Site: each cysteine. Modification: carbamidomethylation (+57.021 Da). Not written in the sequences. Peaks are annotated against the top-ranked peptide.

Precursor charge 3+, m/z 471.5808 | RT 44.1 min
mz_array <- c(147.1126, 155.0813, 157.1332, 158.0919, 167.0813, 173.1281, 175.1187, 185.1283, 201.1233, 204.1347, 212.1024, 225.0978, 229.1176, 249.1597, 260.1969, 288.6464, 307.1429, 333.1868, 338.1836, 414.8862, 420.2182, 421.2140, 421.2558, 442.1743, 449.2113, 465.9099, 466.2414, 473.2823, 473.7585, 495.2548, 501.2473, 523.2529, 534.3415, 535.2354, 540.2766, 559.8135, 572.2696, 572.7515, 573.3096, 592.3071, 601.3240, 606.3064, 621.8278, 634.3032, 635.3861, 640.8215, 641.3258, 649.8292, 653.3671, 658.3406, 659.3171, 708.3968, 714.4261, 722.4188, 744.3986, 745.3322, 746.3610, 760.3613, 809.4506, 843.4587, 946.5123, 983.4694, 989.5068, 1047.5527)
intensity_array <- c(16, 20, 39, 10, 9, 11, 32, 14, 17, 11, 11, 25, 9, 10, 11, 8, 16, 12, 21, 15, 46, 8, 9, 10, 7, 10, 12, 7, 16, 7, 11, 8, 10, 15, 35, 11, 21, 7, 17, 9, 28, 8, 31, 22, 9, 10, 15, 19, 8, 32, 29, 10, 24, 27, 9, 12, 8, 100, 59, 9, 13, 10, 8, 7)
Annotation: y1 175.1187; y3 421.2558; y4 534.3415; y5 635.3861; y6 722.4188; y7 809.4506; y8 946.5123; y8^2 473.7585; y9 1047.5527; y11^2 601.3240; y12^2 658.3406; b2 212.1024; y1-NH3 158.0919; y12-NH3^2 649.8292; b5-H2O 449.2113; precursor-NH3^3 465.9099; precursor-NH3^3 M+1 466.2414
Peptide: PNGPTHSSTLFVR
Probability: 99%
Theoretical neutral mass: 1411.7208 Da
Precursor mass error: -0.2 ppm
Cleavages seen: 10 of 12
Protein: Telomeric repeat-binding factor 2-interacting protein 1 (TERF2IP, Q9NYB0)
Protein's organism: Homo sapiens
Precursor neutral mass: 1411.721 Da
Order not fixed by the main ion series: G3-P4, F11-V12

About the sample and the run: The sample under study is from Homo sapiens. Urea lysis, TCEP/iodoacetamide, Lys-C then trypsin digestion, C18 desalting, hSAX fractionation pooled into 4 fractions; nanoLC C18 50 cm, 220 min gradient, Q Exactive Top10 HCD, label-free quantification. The sample: strain: NB4; material: cells; medium: RPMI-1640; method: label-free nanoLC-MS/MS, Q Exactive, Top10 HCD. Fragmentation method: HCD.